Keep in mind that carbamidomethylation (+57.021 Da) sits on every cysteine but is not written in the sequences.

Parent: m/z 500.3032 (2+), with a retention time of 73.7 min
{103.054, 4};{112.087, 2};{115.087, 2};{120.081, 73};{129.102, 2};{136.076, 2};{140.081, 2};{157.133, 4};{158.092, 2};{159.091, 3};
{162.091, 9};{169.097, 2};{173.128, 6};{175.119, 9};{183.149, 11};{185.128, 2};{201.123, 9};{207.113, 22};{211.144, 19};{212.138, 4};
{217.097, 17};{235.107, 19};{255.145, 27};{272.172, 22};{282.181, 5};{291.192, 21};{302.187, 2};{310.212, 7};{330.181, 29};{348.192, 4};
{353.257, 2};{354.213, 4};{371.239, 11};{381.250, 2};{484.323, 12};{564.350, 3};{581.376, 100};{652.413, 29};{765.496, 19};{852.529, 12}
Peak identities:
112.087 → R-NH3 immonium
120.081 → F immonium
157.133 → int. LA-CO
158.092 → y1-NH3
169.097 → int. AP
173.128 → int. SL-CO
175.119 → y1
183.149 → int. PL-CO
185.128 → int. LA
201.123 → int. SL
207.113 → a2
211.144 → int. PL
217.097 → b2-H2O
235.107 → b2
255.145 → y2-NH3
272.172 → y2
282.181 → int. LAP
291.192 → y5 2+
310.212 → int. PLV
330.181 → b3-H2O
348.192 → b3
354.213 → y3-NH3
371.239 → y3
381.250 → int. APLV
484.323 → y4
564.350 → y5-NH3
581.376 → y5
652.413 → y6
765.496 → y7
852.529 → y8
Peptide candidates:
#1 FSLAPLVPR (prob. 99%)
Mods: none
Chemical formula: C48H78N12O11
Intensity explained: 94%
Cleavages seen: 8 of 8
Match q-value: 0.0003
Observed mass: 998.592 Da

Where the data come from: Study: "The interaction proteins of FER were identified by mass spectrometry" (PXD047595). The material is from Arabidopsis thaliana. Recorded for this sample: genotype: FER-GFP transgenic; treatment: FER-GFP pull-down. The digestion used trypsin. MS2 spectra: HCD, acquired on Q Exactive Plus.